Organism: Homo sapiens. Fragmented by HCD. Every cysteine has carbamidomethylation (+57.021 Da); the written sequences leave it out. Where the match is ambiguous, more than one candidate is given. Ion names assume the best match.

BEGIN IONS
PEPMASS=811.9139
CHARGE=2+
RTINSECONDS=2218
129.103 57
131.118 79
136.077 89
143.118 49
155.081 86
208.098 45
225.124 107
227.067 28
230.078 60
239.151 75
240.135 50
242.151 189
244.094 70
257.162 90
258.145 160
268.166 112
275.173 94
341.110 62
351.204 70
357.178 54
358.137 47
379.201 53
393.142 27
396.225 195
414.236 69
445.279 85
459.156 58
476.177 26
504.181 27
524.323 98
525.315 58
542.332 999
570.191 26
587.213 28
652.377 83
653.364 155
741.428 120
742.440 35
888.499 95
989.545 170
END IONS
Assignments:
275.173  y2
445.279  y4
542.332  y5
741.428  y7
888.499  y8
989.545  y9
242.151  b2
357.178  b3
129.103  y1-H2O
257.162  y2-H2O
258.145  y2-NH3
653.364  y6-NH3
225.124  b2-NH3
155.081  int PG
230.078  int DN
244.094  int QD
268.166  int PGI
358.137  int QDN
393.142  int DNY
396.225  int QPGI
136.077  Imm-Y
Proposed sequence: IQDNYTFAQPGIQK 99%
Modifications: none
Monoisotopic mass: 1621.8100 Da
Mass error: +2.0 ppm
Explained intensity: 75%
Source protein: TBC1 domain family member 22B (TBC1D22B, Q9NU19)
Residues: 362-375
Protein's organism: Homo sapiens
Order not fixed by the main ion series: I1-Q2, N4-Y5, A8-Q9, G11-I12, Q13-K14